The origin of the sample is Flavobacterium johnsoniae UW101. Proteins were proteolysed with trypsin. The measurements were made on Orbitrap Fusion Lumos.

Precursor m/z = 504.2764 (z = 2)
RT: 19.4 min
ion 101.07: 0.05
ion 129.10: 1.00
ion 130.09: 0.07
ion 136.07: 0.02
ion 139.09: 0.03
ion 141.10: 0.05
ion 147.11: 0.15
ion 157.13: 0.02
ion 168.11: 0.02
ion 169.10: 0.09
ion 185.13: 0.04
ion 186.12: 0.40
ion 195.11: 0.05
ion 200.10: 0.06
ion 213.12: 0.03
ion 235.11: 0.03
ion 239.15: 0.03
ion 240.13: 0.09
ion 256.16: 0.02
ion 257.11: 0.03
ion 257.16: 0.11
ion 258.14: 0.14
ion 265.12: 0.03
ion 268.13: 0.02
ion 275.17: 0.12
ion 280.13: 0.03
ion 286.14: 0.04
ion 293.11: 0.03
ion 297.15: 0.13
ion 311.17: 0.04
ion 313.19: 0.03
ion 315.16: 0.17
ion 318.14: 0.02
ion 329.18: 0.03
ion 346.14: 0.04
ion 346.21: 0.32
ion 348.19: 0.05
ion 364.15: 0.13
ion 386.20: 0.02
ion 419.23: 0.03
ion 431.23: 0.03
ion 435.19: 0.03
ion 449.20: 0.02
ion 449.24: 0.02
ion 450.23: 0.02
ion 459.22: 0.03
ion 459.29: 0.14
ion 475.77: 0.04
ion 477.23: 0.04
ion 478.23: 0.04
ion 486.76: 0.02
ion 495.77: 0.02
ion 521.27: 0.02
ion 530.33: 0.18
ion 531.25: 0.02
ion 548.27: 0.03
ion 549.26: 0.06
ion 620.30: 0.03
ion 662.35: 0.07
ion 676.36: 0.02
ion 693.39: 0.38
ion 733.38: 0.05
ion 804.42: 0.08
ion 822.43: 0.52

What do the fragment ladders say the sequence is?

In neutral form, the 2+ precursor at m/z 504.2764 has a mass of 1006.538 Da.

y-ion series, C-terminus onward, starting at 19.018 (water plus a proton):
y1 147.11: +128.09 = K
y2 275.17: +128.06 = Q
y3 346.21: +71.04 = A
y4 459.29: +113.08 = L/I
y5 530.33: +71.04 = A
y6 693.39: +163.06 = Y
y7 822.43: +129.04 = E
Intact peptide (MH+) less the final y ion: 185.12 = a gap that may be G + K (this step gives no order)

From the N-terminus, the b series, with one proton (1.007) as its origin:
b2 186.12: +185.11 = a gap that may be G + K (this step gives no order)
b3 315.16: +129.04 = E
b4 478.23: +163.07 = Y
b5 549.26: +71.03 = A
b6 662.35: +113.09 = L/I
b7 733.38: +71.03 = A
Going from the last b ion to the whole peptide (MH+ minus water): 256.15 = a gap that may be K + Q (this step gives no order)

What the steps support is <gap 185.11>EYALAQK; they leave the rest open. Each L may be isoleucine.

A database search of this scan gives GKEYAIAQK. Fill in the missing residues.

The gap of 185.11 is GK, calculated 185.116.
Calculated mass 1006.545 Da; observed 1006.538 Da.

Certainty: almost certain, 99%
Peak identities: 101.07 (imm. Q) | 129.10 (y1-H2O) | 130.09 (y1-NH3) | 136.07 (imm. Y) | 147.11 (y1) | 157.13 (int(AI-CO)) | 168.11 (b2-H2O) | 169.10 (b2-NH3) | 185.13 (int(AI)) | 186.12 (b2) | 200.10 (int(AQ)) | 235.11 (int(YA)) | 256.16 (int(AIA)) | 257.16 (y2-H2O) | 258.14 (y2-NH3) | 265.12 (int(EY-CO)) | 275.17 (y2) | 293.11 (int(EY)) | 297.15 (b3-H2O) | 313.19 (int(IAQ)) | 315.16 (b3) | 329.18 (y3-NH3) | 346.14 (int(EYA-H2O)) | 346.21 (y3) | 348.19 (int(YAI)) | 364.15 (int(EYA)) | 419.23 (int(YAIA)) | 431.23 (b8(2+)) | 450.23 (a4) | 459.29 (y4) | 475.77 (y8(2+)) | 477.23 (int(EYAI)) | 478.23 (b4) | 495.77 (prec-NH3(2+)) | 521.27 (a5) | 530.33 (y5) | 531.25 (b5-H2O) | 549.26 (b5) | 662.35 (b6) | 676.36 (y6-NH3) | 693.39 (y6) | 733.38 (b7) | 804.42 (y7-H2O) | 822.43 (y7)